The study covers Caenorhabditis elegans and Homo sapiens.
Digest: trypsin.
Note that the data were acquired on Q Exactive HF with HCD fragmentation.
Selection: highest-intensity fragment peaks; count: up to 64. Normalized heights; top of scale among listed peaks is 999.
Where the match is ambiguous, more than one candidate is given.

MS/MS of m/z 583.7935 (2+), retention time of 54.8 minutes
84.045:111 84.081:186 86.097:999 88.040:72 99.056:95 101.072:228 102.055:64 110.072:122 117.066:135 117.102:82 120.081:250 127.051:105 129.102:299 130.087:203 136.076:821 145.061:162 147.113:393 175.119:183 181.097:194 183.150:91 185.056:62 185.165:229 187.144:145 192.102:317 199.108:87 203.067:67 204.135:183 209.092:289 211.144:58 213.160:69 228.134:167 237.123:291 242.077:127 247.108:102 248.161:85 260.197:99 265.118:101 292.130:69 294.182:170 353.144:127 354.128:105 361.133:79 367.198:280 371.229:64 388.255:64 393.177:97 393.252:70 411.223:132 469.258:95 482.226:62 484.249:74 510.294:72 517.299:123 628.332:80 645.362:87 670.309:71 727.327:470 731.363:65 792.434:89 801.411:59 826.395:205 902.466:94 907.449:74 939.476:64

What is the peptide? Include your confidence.
YTTYQVYTK
P(correct): 95%
Other possibilities: n/a

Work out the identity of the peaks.
y1 (147.113), y2 (248.161), y3 (411.223), y4 (510.294), y6 (801.411), y7 (902.466), b2 (265.118), y1-H2O (129.102), y1-NH3 (130.087), b2-H2O (247.108), a2 (237.123), internal TYQ (393.177), immonium Q-NH3 (84.045), immonium K-NH3 (84.081), immonium Q (101.072), immonium Y (136.076)
Probably co-isolated: EPIVGSTDYGK (2+, m/z 583.29): y2 (204.135), y3 (367.198), y4 (482.226), y6 (670.309), y7 (727.327), y8 (826.395), y9 (939.476)